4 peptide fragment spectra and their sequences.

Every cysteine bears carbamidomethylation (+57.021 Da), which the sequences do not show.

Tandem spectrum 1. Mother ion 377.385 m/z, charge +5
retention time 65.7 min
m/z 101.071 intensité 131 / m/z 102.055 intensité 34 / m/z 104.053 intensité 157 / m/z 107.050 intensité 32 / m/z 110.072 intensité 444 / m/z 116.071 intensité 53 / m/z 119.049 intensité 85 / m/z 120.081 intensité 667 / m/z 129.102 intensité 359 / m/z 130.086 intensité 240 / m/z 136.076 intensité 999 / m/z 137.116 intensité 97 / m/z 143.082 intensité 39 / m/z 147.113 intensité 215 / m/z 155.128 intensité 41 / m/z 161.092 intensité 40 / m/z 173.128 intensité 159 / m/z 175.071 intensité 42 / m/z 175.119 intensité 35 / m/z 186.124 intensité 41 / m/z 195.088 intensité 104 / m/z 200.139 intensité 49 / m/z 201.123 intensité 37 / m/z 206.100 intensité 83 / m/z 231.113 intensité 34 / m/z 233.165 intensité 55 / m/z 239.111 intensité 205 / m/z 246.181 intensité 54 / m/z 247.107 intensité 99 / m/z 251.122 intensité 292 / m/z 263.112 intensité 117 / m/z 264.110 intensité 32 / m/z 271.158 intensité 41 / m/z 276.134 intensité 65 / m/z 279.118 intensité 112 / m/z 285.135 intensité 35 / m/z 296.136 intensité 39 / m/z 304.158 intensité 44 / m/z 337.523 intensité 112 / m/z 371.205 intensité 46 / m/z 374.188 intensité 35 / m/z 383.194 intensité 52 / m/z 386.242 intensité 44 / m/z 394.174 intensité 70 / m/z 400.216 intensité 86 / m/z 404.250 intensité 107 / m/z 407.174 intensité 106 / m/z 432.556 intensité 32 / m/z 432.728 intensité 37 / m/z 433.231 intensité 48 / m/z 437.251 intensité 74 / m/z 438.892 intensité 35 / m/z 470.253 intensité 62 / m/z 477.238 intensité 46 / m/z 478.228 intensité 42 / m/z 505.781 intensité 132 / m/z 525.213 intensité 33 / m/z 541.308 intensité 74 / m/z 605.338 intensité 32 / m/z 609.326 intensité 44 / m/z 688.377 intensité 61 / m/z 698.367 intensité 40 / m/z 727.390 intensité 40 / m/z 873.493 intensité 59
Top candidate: MFQYDSTHGKFHGTVK, near certain
Identified fragments:
m/z 101.071 intensité 131 "imm. Q" / m/z 102.055 intensité 34 "?" / m/z 104.053 intensité 157 "imm. M" / m/z 107.050 intensité 32 "?" / m/z 110.072 intensité 444 "imm. H" / m/z 116.071 intensité 53 "?" / m/z 119.049 intensité 85 "?" / m/z 120.081 intensité 667 "imm. F" / m/z 129.102 intensité 359 "y1-H2O" / m/z 130.086 intensité 240 "y1-NH3" / m/z 136.076 intensité 999 "imm. Y" / m/z 137.116 intensité 97 "?" / m/z 143.082 intensité 39 "?" / m/z 147.113 intensité 215 "y1" / m/z 155.128 intensité 41 "?" / m/z 161.092 intensité 40 "?" / m/z 173.128 intensité 159 "internal TV-CO" / m/z 175.071 intensité 42 "?" / m/z 175.119 intensité 35 "?" / m/z 186.124 intensité 41 "internal GK" / m/z 195.088 intensité 104 "internal HG" / m/z 200.139 intensité 49 "?" / m/z 201.123 intensité 37 "internal TV" / m/z 206.100 intensité 83 "?" / m/z 231.113 intensité 34 "?" / m/z 233.165 intensité 55 "?" / m/z 239.111 intensité 205 "?" / m/z 246.181 intensité 54 "y2" / m/z 247.107 intensité 99 "?" / m/z 251.122 intensité 292 "a2" / m/z 263.112 intensité 117 "?" / m/z 264.110 intensité 32 "?" / m/z 271.158 intensité 41 "y5++" / m/z 276.134 intensité 65 "internal FQ" / m/z 279.118 intensité 112 "b2" / m/z 285.135 intensité 35 "internal FH" / m/z 296.136 intensité 39 "internal THG" / m/z 304.158 intensité 44 "?" / m/z 337.523 intensité 112 "y9+++" / m/z 371.205 intensité 46 "y10+++" / m/z 374.188 intensité 35 "?" / m/z 383.194 intensité 52 "?" / m/z 386.242 intensité 44 "y4-H2O" / m/z 394.174 intensité 70 "?" / m/z 400.216 intensité 86 "y11+++" / m/z 404.250 intensité 107 "y4" / m/z 407.174 intensité 106 "b3" / m/z 432.556 intensité 32 "?" / m/z 432.728 intensité 37 "?" / m/z 433.231 intensité 48 "?" / m/z 437.251 intensité 74 "y8++" / m/z 438.892 intensité 35 "?" / m/z 470.253 intensité 62 "internal HGKF" / m/z 477.238 intensité 46 "?" / m/z 478.228 intensité 42 "?" / m/z 505.781 intensité 132 "y9++" / m/z 525.213 intensité 33 "b9-H2O++" / m/z 541.308 intensité 74 "y5" / m/z 605.338 intensité 32 "?" / m/z 609.326 intensité 44 "?" / m/z 688.377 intensité 61 "y6" / m/z 698.367 intensité 40 "?" / m/z 727.390 intensité 40 "?" / m/z 873.493 intensité 59 "y8"

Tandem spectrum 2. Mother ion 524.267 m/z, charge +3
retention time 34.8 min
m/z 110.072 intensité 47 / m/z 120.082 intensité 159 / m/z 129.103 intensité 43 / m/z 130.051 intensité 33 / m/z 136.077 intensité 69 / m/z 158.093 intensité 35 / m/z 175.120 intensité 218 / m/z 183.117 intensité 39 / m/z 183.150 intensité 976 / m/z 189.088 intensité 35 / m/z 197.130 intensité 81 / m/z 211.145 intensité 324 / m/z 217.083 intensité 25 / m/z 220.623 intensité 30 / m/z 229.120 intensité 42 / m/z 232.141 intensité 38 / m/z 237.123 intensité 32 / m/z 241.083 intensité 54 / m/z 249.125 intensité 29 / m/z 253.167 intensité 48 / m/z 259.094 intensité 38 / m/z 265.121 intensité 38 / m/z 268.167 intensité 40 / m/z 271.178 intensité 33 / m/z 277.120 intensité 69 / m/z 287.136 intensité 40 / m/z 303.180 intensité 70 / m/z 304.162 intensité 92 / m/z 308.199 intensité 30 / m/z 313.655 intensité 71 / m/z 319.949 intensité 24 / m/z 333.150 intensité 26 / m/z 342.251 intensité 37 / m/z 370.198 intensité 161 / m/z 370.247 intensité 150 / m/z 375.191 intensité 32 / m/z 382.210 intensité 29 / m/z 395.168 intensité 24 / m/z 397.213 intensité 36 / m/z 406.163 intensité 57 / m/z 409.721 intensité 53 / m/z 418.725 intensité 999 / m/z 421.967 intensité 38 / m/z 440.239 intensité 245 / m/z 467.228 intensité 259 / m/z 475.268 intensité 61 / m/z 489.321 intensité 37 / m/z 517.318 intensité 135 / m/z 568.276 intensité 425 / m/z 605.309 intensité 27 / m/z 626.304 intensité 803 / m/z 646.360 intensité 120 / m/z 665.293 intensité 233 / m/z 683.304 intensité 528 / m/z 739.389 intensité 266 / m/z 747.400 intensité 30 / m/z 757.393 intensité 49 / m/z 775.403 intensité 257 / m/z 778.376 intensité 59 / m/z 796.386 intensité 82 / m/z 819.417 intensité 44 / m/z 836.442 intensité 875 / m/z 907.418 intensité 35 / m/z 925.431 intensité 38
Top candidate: KAAVFEEIDTYER, near certain
Identified fragments:
m/z 110.072 intensité 47 "?" / m/z 120.082 intensité 159 "imm. F" / m/z 129.103 intensité 43 "?" / m/z 130.051 intensité 33 "?" / m/z 136.077 intensité 69 "imm. Y" / m/z 158.093 intensité 35 "y1-NH3" / m/z 175.120 intensité 218 "y1" / m/z 183.117 intensité 39 "b2-NH3" / m/z 183.150 intensité 976 "?" / m/z 189.088 intensité 35 "?" / m/z 197.130 intensité 81 "?" / m/z 211.145 intensité 324 "?" / m/z 217.083 intensité 25 "?" / m/z 220.623 intensité 30 "?" / m/z 229.120 intensité 42 "?" / m/z 232.141 intensité 38 "?" / m/z 237.123 intensité 32 "?" / m/z 241.083 intensité 54 "?" / m/z 249.125 intensité 29 "?" / m/z 253.167 intensité 48 "b3-H2O" / m/z 259.094 intensité 38 "?" / m/z 265.121 intensité 38 "?" / m/z 268.167 intensité 40 "?" / m/z 271.178 intensité 33 "b3" / m/z 277.120 intensité 69 "?" / m/z 287.136 intensité 40 "y2-NH3" / m/z 303.180 intensité 70 "?" / m/z 304.162 intensité 92 "y2" / m/z 308.199 intensité 30 "?" / m/z 313.655 intensité 71 "?" / m/z 319.949 intensité 24 "?" / m/z 333.150 intensité 26 "y5-H2O++" / m/z 342.251 intensité 37 "a4" / m/z 370.198 intensité 161 "?" / m/z 370.247 intensité 150 "b4" / m/z 375.191 intensité 32 "?" / m/z 382.210 intensité 29 "?" / m/z 395.168 intensité 24 "?" / m/z 397.213 intensité 36 "?" / m/z 406.163 intensité 57 "internal FEE" / m/z 409.721 intensité 53 "?" / m/z 418.725 intensité 999 "?" / m/z 421.967 intensité 38 "?" / m/z 440.239 intensité 245 "?" / m/z 467.228 intensité 259 "y3" / m/z 475.268 intensité 61 "?" / m/z 489.321 intensité 37 "a5" / m/z 517.318 intensité 135 "b5" / m/z 568.276 intensité 425 "y4" / m/z 605.309 intensité 27 "?" / m/z 626.304 intensité 803 "?" / m/z 646.360 intensité 120 "b6" / m/z 665.293 intensité 233 "y5-H2O" / m/z 683.304 intensité 528 "y5" / m/z 739.389 intensité 266 "?" / m/z 747.400 intensité 30 "?" / m/z 757.393 intensité 49 "b7-H2O" / m/z 775.403 intensité 257 "b7" / m/z 778.376 intensité 59 "y6-H2O" / m/z 796.386 intensité 82 "y6" / m/z 819.417 intensité 44 "?" / m/z 836.442 intensité 875 "?" / m/z 907.418 intensité 35 "y7-H2O" / m/z 925.431 intensité 38 "y7"
Probably co-isolated: PLPLGEHAGR/2 at m/z 523.79, with b2 211.15, y2 232.14, y3 303.18, b3 308.20, y4 440.24, y6 626.30, y7 739.39, y8 836.44

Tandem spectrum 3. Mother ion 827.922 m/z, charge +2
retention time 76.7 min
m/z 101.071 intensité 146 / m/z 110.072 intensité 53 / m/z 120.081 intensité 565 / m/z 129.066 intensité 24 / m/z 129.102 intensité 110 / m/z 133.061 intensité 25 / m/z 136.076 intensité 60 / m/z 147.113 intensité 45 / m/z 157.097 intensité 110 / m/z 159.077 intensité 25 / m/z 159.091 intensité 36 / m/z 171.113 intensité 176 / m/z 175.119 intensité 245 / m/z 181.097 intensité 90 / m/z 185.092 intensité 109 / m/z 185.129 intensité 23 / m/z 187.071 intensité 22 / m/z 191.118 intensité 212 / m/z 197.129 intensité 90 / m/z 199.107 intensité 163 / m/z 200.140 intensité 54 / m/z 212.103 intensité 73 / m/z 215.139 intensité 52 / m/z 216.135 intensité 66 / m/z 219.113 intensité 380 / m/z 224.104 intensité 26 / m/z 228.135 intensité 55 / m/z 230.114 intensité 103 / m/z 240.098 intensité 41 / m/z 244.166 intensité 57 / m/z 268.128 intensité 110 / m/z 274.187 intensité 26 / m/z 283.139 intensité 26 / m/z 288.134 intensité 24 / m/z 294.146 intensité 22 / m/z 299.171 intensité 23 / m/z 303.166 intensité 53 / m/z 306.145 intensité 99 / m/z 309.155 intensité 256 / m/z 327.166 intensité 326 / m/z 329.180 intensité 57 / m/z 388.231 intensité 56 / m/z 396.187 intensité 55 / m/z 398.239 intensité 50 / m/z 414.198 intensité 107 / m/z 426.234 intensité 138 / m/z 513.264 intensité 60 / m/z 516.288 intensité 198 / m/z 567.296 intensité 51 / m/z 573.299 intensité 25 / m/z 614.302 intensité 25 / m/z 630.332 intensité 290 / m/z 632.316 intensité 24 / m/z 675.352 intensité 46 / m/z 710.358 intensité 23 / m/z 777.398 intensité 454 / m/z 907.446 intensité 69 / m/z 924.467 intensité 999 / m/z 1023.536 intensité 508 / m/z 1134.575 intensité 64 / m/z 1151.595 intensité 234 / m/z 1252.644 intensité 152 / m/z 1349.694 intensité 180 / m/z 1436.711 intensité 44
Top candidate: FASPTQVFFNGANVR, near certain
Identified fragments:
m/z 101.071 intensité 146 "imm. Q" / m/z 110.072 intensité 53 "?" / m/z 120.081 intensité 565 "imm. F" / m/z 129.066 intensité 24 "internal GA" / m/z 129.102 intensité 110 "?" / m/z 133.061 intensité 25 "?" / m/z 136.076 intensité 60 "?" / m/z 147.113 intensité 45 "?" / m/z 157.097 intensité 110 "internal SP-CO" / m/z 159.077 intensité 25 "internal AS" / m/z 159.091 intensité 36 "?" / m/z 171.113 intensité 176 "internal PT-CO" / m/z 175.119 intensité 245 "y1" / m/z 181.097 intensité 90 "internal PT-H2O" / m/z 185.092 intensité 109 "internal SP" / m/z 185.129 intensité 23 "?" / m/z 187.071 intensité 22 "?" / m/z 191.118 intensité 212 "a2" / m/z 197.129 intensité 90 "?" / m/z 199.107 intensité 163 "internal PT" / m/z 200.140 intensité 54 "internal QV-CO" / m/z 212.103 intensité 73 "internal TQ-H2O" / m/z 215.139 intensité 52 "?" / m/z 216.135 intensité 66 "?" / m/z 219.113 intensité 380 "b2" / m/z 224.104 intensité 26 "?" / m/z 228.135 intensité 55 "internal QV" / m/z 230.114 intensité 103 "internal TQ" / m/z 240.098 intensité 41 "?" / m/z 244.166 intensité 57 "?" / m/z 268.128 intensité 110 "?" / m/z 274.187 intensité 26 "y2" / m/z 283.139 intensité 26 "?" / m/z 288.134 intensité 24 "b3-H2O" / m/z 294.146 intensité 22 "?" / m/z 299.171 intensité 23 "?" / m/z 303.166 intensité 53 "?" / m/z 306.145 intensité 99 "b3" / m/z 309.155 intensité 256 "internal PTQ-H2O" / m/z 327.166 intensité 326 "internal PTQ" / m/z 329.180 intensité 57 "internal TQV" / m/z 388.231 intensité 56 "y3" / m/z 396.187 intensité 55 "?" / m/z 398.239 intensité 50 "?" / m/z 414.198 intensité 107 "internal SPTQ" / m/z 426.234 intensité 138 "internal PTQV" / m/z 513.264 intensité 60 "?" / m/z 516.288 intensité 198 "y5" / m/z 567.296 intensité 51 "?" / m/z 573.299 intensité 25 "internal PTQVF" / m/z 614.302 intensité 25 "?" / m/z 630.332 intensité 290 "y6" / m/z 632.316 intensité 24 "?" / m/z 675.352 intensité 46 "y12++" / m/z 710.358 intensité 23 "y13-NH3++" / m/z 777.398 intensité 454 "y7" / m/z 907.446 intensité 69 "y8-NH3" / m/z 924.467 intensité 999 "y8" / m/z 1023.536 intensité 508 "y9" / m/z 1134.575 intensité 64 "y10-NH3" / m/z 1151.595 intensité 234 "y10" / m/z 1252.644 intensité 152 "y11" / m/z 1349.694 intensité 180 "y12" / m/z 1436.711 intensité 44 "?"

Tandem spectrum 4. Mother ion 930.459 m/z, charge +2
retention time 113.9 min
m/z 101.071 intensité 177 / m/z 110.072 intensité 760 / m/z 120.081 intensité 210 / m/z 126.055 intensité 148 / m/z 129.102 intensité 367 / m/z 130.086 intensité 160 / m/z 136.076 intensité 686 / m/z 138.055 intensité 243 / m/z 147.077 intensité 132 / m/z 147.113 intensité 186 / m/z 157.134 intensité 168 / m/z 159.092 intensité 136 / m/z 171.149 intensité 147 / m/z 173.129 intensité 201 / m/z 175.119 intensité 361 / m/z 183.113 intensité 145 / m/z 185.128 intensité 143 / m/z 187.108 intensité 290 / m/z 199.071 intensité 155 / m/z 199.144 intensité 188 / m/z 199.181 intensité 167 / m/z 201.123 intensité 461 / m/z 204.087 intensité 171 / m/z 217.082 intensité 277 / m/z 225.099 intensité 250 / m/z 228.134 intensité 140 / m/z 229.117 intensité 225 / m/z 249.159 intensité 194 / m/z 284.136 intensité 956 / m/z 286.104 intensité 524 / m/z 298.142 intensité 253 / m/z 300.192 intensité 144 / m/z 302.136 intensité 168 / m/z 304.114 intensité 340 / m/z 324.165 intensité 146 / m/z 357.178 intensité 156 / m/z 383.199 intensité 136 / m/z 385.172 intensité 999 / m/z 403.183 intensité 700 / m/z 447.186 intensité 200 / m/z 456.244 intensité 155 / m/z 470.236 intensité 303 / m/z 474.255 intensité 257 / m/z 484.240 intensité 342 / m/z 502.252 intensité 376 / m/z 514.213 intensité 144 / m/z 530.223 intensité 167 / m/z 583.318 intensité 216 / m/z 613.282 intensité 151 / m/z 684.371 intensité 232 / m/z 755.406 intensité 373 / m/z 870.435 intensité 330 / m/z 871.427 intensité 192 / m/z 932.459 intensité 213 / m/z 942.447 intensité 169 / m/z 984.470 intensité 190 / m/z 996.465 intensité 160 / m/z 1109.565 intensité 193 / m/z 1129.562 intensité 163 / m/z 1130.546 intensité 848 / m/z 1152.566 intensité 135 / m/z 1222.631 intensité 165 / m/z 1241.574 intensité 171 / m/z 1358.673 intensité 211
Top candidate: VSDTVVEPYN(+0.98)ATLSVHQ, near certain
Identified fragments:
m/z 101.071 intensité 177 "imm. Q" / m/z 110.072 intensité 760 "imm. H" / m/z 120.081 intensité 210 "?" / m/z 126.055 intensité 148 "?" / m/z 129.102 intensité 367 "?" / m/z 130.086 intensité 160 "?" / m/z 136.076 intensité 686 "imm. Y" / m/z 138.055 intensité 243 "?" / m/z 147.077 intensité 132 "y1" / m/z 147.113 intensité 186 "?" / m/z 157.134 intensité 168 "?" / m/z 159.092 intensité 136 "?" / m/z 171.149 intensité 147 "internal VV-CO" / m/z 173.129 intensité 201 "internal TV-CO" / m/z 175.119 intensité 361 "?" / m/z 183.113 intensité 145 "internal TV-H2O" / m/z 185.128 intensité 143 "?" / m/z 187.108 intensité 290 "b2" / m/z 199.071 intensité 155 "internal DT-H2O" / m/z 199.144 intensité 188 "internal VV" / m/z 199.181 intensité 167 "?" / m/z 201.123 intensité 461 "internal TV" / m/z 204.087 intensité 171 "?" / m/z 217.082 intensité 277 "internal DT" / m/z 225.099 intensité 250 "?" / m/z 228.134 intensité 140 "?" / m/z 229.117 intensité 225 "internal VE" / m/z 249.159 intensité 194 "?" / m/z 284.136 intensité 956 "y2" / m/z 286.104 intensité 524 "internal SDT-H2O" / m/z 298.142 intensité 253 "?" / m/z 300.192 intensité 144 "internal TVV" / m/z 302.136 intensité 168 "b3" / m/z 304.114 intensité 340 "internal SDT" / m/z 324.165 intensité 146 "internal SVH" / m/z 357.178 intensité 156 "?" / m/z 383.199 intensité 136 "y3" / m/z 385.172 intensité 999 "b4-H2O" / m/z 403.183 intensité 700 "b4" / m/z 447.186 intensité 200 "internal PYN(+0.98)A" / m/z 456.244 intensité 155 "?" / m/z 470.236 intensité 303 "y4" / m/z 474.255 intensité 257 "a5" / m/z 484.240 intensité 342 "b5-H2O" / m/z 502.252 intensité 376 "b5" / m/z 514.213 intensité 144 "?" / m/z 530.223 intensité 167 "?" / m/z 583.318 intensité 216 "y5" / m/z 613.282 intensité 151 "?" / m/z 684.371 intensité 232 "y6" / m/z 755.406 intensité 373 "y7" / m/z 870.435 intensité 330 "y8" / m/z 871.427 intensité 192 "?" / m/z 932.459 intensité 213 "?" / m/z 942.447 intensité 169 "?" / m/z 984.470 intensité 190 "?" / m/z 996.465 intensité 160 "?" / m/z 1109.565 intensité 193 "?" / m/z 1129.562 intensité 163 "?" / m/z 1130.546 intensité 848 "y10" / m/z 1152.566 intensité 135 "?" / m/z 1222.631 intensité 165 "?" / m/z 1241.574 intensité 171 "y11-H2O" / m/z 1358.673 intensité 211 "y12"

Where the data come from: Derived from Homo sapiens. Fragmentation was done with HCD.